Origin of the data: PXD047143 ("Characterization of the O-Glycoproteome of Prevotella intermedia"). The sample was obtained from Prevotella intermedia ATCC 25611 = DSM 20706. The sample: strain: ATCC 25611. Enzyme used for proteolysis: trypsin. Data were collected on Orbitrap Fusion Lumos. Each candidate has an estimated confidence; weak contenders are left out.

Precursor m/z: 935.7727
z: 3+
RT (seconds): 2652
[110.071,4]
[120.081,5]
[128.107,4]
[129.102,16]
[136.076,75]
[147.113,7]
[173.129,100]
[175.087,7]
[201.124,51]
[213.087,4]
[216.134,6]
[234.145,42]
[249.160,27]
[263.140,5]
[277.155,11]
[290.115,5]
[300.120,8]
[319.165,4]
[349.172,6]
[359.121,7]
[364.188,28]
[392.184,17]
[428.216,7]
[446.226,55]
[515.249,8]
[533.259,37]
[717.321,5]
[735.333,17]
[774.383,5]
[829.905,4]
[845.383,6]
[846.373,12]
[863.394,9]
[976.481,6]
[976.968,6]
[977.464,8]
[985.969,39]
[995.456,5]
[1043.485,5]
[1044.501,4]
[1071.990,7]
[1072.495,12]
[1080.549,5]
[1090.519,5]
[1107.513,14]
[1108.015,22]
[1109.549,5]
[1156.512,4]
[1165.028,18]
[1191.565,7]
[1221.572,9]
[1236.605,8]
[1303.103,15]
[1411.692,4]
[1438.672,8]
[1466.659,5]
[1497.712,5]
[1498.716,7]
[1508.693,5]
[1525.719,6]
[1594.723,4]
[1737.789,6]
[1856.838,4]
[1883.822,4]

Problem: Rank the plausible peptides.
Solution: TVYLDAGDPTDRYFTNIQW(ox)SPDSK [90%]

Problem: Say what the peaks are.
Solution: 147.113 is y1, 234.145 is y2, 349.172 is y3, 175.087 is y3++, 446.226 is y4, 533.259 is y5, 735.333 is y6, 863.394 is y7, 976.481 is y8, 1090.519 is y9, 1191.565 is y10, 985.969 is y16++, 1043.485 is y17++, 1071.990 is y18++, 1107.513 is y19++, 1165.028 is y20++, 1221.572 is y21++, 1303.103 is y22++, 201.124 is b2, 364.188 is b3, 129.102 is y1-H2O, 216.134 is y2-H2O, 428.216 is y4-H2O, 515.249 is y5-H2O, 717.321 is y6-H2O, 845.383 is y7-H2O, 846.373 is y7-NH3, 1856.838 is y15-NH3, 976.968 is y16-H2O++, 977.464 is y16-NH3++, 1156.512 is y20-NH3++, 173.129 is a2, 213.087 is internal-DP, 249.160 is internal-YL-CO, 263.140 is internal-VY, 277.155 is internal-YL, 290.115 is internal-W(ox)S, 300.120 is internal-SPD, 359.121 is internal-DAGD, 392.184 is internal-YLD, 120.081 is immonium F, 136.076 is immonium Y, 1072.495 is y18++ M+1, 1108.015 is y19++ M+1